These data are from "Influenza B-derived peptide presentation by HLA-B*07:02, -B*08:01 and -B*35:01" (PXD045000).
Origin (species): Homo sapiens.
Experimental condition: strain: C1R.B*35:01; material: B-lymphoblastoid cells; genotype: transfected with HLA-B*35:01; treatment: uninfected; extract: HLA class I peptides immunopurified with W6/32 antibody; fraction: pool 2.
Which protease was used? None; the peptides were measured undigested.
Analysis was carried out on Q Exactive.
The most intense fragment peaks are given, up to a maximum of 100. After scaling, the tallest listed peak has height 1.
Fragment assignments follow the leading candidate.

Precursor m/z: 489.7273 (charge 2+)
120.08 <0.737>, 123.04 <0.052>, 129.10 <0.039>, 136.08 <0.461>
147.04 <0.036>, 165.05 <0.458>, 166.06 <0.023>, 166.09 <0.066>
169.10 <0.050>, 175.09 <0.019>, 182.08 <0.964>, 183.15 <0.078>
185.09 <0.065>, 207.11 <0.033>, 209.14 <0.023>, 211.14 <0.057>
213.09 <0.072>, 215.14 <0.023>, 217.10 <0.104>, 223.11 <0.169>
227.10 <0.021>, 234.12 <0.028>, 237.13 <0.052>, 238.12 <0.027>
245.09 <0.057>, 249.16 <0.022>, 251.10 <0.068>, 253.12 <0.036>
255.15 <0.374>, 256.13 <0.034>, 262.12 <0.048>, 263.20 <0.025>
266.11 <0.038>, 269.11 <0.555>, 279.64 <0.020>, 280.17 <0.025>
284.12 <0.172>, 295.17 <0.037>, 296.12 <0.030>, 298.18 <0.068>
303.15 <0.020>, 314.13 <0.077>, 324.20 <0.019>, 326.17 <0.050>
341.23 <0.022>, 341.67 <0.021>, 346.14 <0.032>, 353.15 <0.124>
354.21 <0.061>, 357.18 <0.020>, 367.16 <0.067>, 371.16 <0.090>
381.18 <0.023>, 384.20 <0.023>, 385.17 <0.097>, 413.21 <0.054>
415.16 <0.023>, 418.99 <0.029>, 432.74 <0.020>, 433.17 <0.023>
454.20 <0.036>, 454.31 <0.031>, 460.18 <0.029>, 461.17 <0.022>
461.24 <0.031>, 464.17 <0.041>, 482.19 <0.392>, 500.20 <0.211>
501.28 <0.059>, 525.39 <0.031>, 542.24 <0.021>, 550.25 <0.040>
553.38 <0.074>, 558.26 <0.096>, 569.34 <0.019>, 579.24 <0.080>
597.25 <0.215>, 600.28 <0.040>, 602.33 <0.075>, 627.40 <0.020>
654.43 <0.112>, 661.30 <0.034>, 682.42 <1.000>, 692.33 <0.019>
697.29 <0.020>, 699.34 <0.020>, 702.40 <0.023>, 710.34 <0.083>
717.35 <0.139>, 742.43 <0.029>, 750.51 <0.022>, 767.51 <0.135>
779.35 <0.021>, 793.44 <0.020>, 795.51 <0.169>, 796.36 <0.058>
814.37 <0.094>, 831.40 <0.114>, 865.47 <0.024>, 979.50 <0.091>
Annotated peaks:
182.08,y1
269.11,y2
136.08,Y immonium
482.19,b5-18
597.25,b6
500.20,b5
284.12,b3
353.15,b4-18
385.17,internal PASE
371.16,b4
710.34,b7
579.24,b6-18
314.13,internal SEP
213.09,b2
251.10,y2-18
298.18,internal PIS
185.09,a2
266.11,b3-18
256.13,a3
461.24,y4-18
296.12,internal SEP-18
280.17,internal PIS-18
692.33,b7-18
Proposed peptide: DPASEPISY
Confidence: 99%
Alternatives: n/a
PTMs: none | Error: +6.0 ppm | Precursor neutral mass: 977.440 Da